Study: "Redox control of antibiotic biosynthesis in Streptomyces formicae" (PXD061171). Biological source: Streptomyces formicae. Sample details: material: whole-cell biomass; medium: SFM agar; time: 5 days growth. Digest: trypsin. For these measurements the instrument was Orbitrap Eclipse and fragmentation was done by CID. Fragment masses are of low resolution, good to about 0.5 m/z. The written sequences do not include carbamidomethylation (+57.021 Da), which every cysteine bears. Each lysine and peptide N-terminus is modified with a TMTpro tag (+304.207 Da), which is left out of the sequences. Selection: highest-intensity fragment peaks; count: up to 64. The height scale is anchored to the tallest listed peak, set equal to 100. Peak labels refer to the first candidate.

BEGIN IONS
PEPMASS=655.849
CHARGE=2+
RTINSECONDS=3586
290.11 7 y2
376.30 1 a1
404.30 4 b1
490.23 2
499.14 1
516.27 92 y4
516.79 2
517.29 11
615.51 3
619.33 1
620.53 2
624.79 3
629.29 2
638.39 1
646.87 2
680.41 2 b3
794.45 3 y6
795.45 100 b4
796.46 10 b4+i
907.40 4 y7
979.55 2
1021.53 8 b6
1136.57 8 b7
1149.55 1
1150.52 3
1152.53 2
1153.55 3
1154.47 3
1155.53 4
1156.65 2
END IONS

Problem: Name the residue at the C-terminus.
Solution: Arginine, R.

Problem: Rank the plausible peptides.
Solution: VLYDPEDR [99%]

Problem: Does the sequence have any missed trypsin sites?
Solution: Missed cleavages: none.

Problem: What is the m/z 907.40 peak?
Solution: m/z 907.40 is labelled y7, which refers to the last 7 residues (LYDPEDR), charge 1+.

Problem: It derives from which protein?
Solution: 10 kDa chaperonin (KY5_3033c, A0A291Q8K8), residues 81 to 88.